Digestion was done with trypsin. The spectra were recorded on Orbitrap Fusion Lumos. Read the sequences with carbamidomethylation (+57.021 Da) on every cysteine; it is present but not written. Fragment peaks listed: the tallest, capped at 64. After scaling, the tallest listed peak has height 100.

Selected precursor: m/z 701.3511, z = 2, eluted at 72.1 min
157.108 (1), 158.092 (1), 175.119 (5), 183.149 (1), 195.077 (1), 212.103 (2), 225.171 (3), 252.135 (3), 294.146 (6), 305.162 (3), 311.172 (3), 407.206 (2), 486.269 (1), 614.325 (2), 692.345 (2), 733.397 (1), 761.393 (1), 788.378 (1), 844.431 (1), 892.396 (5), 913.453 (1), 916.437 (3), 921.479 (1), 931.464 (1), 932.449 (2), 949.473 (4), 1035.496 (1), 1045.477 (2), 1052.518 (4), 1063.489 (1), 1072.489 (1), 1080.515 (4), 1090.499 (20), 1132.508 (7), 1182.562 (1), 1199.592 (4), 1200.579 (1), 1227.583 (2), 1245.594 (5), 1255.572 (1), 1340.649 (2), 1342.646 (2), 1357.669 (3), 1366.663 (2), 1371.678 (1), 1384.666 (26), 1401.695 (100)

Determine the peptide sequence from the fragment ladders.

The precursor ion at m/z 701.3511 carries charge 2+, so its neutral mass is 1400.688 Da.

y-ion series, C-terminus onward, starting at 19.018 (water plus a proton):
y1 175.119: +156.101 = R
y ion 788.378: +613.259 = an open gap
y ion 916.437: +128.059 = Q
y ion 1045.477: +129.040 = E
y ion 1132.508: +87.031 = S
y ion 1245.594: +113.086 = L/I
MH+ - last y ion: 156.10 = R

Stepping through the b ions from the N-terminus, beginning from a proton (1.007):
b ion 486.269: +485.262 = an open gap
b ion 614.325: +128.056 = Q
b ion 761.393: +147.068 = F
b ion 949.473: +188.080 = a gap (could be G + M, or S + T, in either order)
b ion 1080.515: +131.042 = M
b ion 1227.583: +147.068 = F
From the final b ion to the full peptide (MH+, water subtracted): 156.10 = R

These singly charged ions give only part of the sequence: RLSEQF[188.080 Da]MFR. Mass does not tell L from I, so L stands for either.

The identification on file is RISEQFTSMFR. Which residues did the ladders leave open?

TS weighs 188.080, for the gap of 188.080.
Total: 1400.687 Da calculated, 1400.688 Da from the precursor.

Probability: 99%
What each peak is: parent (1401.695), y9 (1132.508), y10 (1245.594), y1 (175.119), a9 (1052.518), b9 (1080.515), a10 (1199.592), b8 (949.473), y7 (916.437), y2-NH3 (305.162), parent-H2O++ (692.345), y8 (1045.477), b5 (614.325), b10 (1227.583), b8-NH3 (932.449), b6 (761.393), b4 (486.269), y6 (788.378), b8-H2O (931.464), b9-NH3 (1063.489), y1-NH3 (158.092), a8 (921.479), b7-H2O (844.431), y1-H2O (157.108), a6 (733.397)
Another precursor seems to contribute: NPVPTPSWDTMR, 2+, precursor 700.83. Ions: b2 (212.103), b3 (311.172), y3 (407.206), y7 (892.396), y9 (1090.499)